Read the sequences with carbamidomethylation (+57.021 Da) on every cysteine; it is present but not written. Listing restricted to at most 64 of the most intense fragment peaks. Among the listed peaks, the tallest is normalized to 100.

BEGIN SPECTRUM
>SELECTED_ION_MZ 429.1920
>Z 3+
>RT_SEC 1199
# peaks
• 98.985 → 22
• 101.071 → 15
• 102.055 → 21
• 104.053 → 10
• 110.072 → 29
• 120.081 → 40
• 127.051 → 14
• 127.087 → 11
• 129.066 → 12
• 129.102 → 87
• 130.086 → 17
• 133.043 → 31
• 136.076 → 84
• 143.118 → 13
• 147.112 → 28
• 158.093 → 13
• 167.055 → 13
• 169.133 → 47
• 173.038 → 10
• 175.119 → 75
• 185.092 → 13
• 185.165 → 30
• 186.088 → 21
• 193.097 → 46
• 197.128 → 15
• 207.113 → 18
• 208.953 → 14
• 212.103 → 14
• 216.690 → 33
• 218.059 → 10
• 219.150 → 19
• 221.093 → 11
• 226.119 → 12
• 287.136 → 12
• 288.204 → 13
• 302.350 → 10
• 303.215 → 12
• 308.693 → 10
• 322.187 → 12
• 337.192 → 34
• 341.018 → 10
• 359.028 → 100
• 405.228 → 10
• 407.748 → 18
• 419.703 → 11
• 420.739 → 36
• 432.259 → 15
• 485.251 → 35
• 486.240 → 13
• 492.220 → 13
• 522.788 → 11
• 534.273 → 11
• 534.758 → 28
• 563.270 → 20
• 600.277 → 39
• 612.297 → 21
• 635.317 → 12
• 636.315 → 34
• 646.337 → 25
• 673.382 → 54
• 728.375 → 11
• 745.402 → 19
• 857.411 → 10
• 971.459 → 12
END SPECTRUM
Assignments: 175.119 y1 +R | 322.187 y2 +F | 485.251 y3 +Y | 600.277 y4 +D | 728.375 y5 +K | 857.411 y6 +E | 971.459 y7 +N | 534.758 y8++ +P | 563.270 y9++ +G | 218.059 b2 +CG | 158.093 y1-NH3 | 133.043 a1 | 102.055 imm E | 120.081 imm F | 136.076 imm Y
Candidates, best first:
#1 CGPNEKDYFR | confident
Modified residues: only the fixed ones
Formula: C55H80N16O18S
Mass error: -1.2 ppm
Matched intensity: 29%
Bonds covered: 9 of 9

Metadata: The sample was prepared from Giardia duodenalis assemblage B. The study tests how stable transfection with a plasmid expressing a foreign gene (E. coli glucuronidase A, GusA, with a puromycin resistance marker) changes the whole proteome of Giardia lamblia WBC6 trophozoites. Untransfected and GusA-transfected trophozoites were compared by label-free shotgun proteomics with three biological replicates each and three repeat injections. Sample conditions: strain: WBC6; material: trophozoites; genotype: wild type (untransfected); medium: modified TYI-S-33. The sample was digested using trypsin. Setup: Q Exactive HF, HCD.